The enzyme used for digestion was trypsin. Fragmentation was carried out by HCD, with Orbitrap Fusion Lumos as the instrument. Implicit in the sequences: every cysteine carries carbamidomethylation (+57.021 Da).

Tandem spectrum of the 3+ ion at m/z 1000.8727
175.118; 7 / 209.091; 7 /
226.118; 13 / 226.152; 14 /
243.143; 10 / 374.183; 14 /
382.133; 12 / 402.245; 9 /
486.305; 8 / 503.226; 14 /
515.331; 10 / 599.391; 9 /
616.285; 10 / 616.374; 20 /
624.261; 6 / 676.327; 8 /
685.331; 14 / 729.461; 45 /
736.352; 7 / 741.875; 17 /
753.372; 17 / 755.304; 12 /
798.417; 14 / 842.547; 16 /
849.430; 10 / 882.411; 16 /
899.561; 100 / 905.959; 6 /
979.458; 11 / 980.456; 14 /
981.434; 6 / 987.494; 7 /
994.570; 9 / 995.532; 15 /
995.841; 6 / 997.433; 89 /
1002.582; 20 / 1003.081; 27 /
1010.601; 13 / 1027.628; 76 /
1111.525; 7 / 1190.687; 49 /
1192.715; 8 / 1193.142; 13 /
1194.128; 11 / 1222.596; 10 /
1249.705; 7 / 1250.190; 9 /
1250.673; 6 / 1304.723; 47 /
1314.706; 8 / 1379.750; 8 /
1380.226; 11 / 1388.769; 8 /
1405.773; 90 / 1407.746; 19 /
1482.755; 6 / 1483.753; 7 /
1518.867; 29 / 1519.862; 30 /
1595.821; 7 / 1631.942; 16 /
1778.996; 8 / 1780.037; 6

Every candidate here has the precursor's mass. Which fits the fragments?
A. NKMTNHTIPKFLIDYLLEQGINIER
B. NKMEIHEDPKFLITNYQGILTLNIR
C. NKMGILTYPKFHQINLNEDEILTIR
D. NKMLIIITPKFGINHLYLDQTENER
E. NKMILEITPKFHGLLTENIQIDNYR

Answer: B
Matched b and y ions: 4 for A, 32 for B, 4 for C, 4 for D and 4 for E.

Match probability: 0.99
Labelled peaks:
m/z 175.12: y1
m/z 226.12: b2-NH3
m/z 226.15: int PK
m/z 243.14: b2
m/z 374.18: b3
m/z 382.13: int HED
m/z 402.25: y3
m/z 486.31: int PKFL
m/z 503.23: b4
m/z 515.33: y4
m/z 599.39: int PKFLI
m/z 616.37: y5
m/z 676.33: b11-H2O^2+
m/z 685.33: b11^2+
m/z 729.46: y6
m/z 736.35: b6-NH3
m/z 741.88: b12^2+
m/z 753.37: b6
m/z 798.42: b13^2+
m/z 842.55: y7
m/z 882.41: b7
m/z 899.56: y8
m/z 905.96: b15^2+
m/z 987.49: b16^2+
m/z 997.43: b8
m/z 1002.58: y17^2+
m/z 1003.08: y17^2+ M+1
m/z 1010.60: y9-NH3
m/z 1027.63: y9
m/z 1190.69: y10
m/z 1193.14: y20^2+
m/z 1222.60: b10
m/z 1249.71: y21^2+
m/z 1304.72: y11
m/z 1379.75: y23^2+
m/z 1388.77: y12-NH3
m/z 1405.77: y12
m/z 1482.76: b12
m/z 1483.75: b12 M+1
m/z 1518.87: y13
m/z 1519.86: y13 M+1
m/z 1595.82: b13
m/z 1631.94: y14
m/z 1779.00: y15